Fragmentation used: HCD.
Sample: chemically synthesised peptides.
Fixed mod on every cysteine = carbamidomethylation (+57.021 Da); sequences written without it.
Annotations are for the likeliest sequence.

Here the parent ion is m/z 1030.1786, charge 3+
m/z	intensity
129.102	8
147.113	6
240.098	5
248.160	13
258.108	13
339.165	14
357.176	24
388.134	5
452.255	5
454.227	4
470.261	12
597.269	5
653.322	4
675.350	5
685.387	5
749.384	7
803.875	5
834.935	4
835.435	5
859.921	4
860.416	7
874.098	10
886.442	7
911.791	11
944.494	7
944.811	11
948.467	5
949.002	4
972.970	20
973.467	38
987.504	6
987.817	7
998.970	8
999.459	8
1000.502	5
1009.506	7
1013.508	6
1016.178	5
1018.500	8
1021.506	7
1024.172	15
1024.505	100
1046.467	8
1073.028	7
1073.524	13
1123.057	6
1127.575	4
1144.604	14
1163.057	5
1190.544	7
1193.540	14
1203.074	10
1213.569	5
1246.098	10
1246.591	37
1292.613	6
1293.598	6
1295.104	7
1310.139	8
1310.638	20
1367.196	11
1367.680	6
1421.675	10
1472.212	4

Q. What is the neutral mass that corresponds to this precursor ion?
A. 3087.514 Da, from (m/z − 1.00728) × 3.

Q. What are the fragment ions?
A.
  1024.505 precursor-NH3+++
  973.467 y17++ isotope
  357.176 b3
  972.970 y17++
  1310.638 y23++ isotope
  1024.172 precursor-H2O+++
  1193.540 y10
  339.165 b3-H2O
  1144.604 b10
  248.160 y2
  1073.524 y19++ isotope
  258.108 b2
  470.261 b4
  1246.098 y22++
  1046.467 y9
  1310.139 y23++
  129.102 y1-H2O
  860.416 y15++ isotope
  749.384 y7
  886.442 y8
  944.494 b8
  1073.028 y19++
  1292.613 y11
  1013.508 b9-H2O
  147.113 y1
  835.435 b15++ isotope
  452.255 b4-H2O
  597.269 y10++
  685.387 b6
  240.098 b2-H2O
  859.921 y15++
  1127.575 b10-NH3
  834.935 b15++
  454.227 internal PELN
  653.322 internal PELNAQ

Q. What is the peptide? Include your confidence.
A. EQVIKSCVSLPELNAQVFCHSSNNVTK - 0.99

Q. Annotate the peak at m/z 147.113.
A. m/z 147.113 is due to y1, that is, the last residue (K), charge 1+.